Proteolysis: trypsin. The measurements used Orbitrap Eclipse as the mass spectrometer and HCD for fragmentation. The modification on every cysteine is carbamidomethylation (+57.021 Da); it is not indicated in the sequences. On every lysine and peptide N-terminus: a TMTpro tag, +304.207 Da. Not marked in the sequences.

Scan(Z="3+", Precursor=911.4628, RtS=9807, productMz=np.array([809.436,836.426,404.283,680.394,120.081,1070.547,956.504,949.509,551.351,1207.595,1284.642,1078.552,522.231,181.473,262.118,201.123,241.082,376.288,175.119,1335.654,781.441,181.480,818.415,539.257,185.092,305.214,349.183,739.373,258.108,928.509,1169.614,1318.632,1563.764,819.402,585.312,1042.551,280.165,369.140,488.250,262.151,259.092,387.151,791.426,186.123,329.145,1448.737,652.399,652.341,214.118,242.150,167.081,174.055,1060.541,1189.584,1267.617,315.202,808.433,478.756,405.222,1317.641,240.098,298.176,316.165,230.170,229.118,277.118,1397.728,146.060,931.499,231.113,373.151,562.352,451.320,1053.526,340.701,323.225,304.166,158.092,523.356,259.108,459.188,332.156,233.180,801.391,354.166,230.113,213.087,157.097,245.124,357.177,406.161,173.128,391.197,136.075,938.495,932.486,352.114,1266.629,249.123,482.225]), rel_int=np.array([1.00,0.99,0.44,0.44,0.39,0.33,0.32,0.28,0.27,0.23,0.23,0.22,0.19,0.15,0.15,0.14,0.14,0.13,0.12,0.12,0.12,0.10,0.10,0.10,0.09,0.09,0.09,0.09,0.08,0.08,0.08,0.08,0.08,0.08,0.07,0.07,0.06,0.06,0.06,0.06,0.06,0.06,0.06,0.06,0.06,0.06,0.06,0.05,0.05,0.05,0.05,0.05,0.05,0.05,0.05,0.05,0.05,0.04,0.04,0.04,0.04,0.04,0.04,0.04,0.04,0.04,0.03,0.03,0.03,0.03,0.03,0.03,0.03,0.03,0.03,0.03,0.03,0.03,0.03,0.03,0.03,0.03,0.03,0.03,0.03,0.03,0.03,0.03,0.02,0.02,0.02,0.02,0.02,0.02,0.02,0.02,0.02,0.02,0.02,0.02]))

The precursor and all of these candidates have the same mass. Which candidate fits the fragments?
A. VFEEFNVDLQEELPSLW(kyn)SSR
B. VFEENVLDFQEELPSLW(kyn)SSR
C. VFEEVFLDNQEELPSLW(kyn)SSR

Candidate A.

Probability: 90%
Marked peaks: Imm-F = 120.081; internal PS-CO = 157.097; y1-NH3 = 158.092; internal PS-H2O = 167.081; internal SL-CO = 173.128; y1 = 175.119; internal PS = 185.092; internal NV-CO = 186.123; internal SL = 201.123; internal NV = 214.118; internal DL = 229.118; internal QE-CO = 230.113; internal QE-H2O = 240.098; internal EE-H2O = 241.082; internal LQ = 242.150; y2-NH3 = 245.124; internal FE-CO = 249.123; internal QE = 258.108; internal EE = 259.092; internal FE-H2O = 259.108; internal FN = 262.118; y2 = 262.151; internal FE = 277.118; internal LPS-H2O = 280.165; internal LPS = 298.176; internal LW(kyn) = 304.166; tag ion = 305.214; internal NVD = 329.145; y3-NH3 = 332.156; y3 = 349.183; internal DLQ = 357.177; internal QEE-H2O = 369.140; a1 = 376.288; internal QEE = 387.151; internal SLW(kyn) = 391.197; b1 = 404.283; internal FEE = 406.161; internal PSLW(kyn) = 488.250; y4-NH3 = 522.231; a2 = 523.356; y4 = 539.257; b2 = 551.351; y5 = 652.341; a3 = 652.399; b3 = 680.394; y6 = 739.373; a4 = 781.441; b4-H2O = 791.426; b4 = 809.436; y7-H2O = 818.415; y7-NH3 = 819.402; y7 = 836.426; a5 = 928.509; y8-H2O = 931.499; y8-NH3 = 932.486; b5-H2O = 938.495; y8 = 949.509; b5 = 956.504; a6 = 1042.551; b6-NH3 = 1053.526; y9-H2O = 1060.541; b6 = 1070.547; y9 = 1078.552; b7 = 1169.614; y10-H2O = 1189.584; y10 = 1207.595; b8-H2O = 1266.629; b8-NH3 = 1267.617; b8 = 1284.642; y11-H2O = 1317.641; y11-NH3 = 1318.632; y11 = 1335.654; b9 = 1397.728; y12 = 1448.737; y13 = 1563.764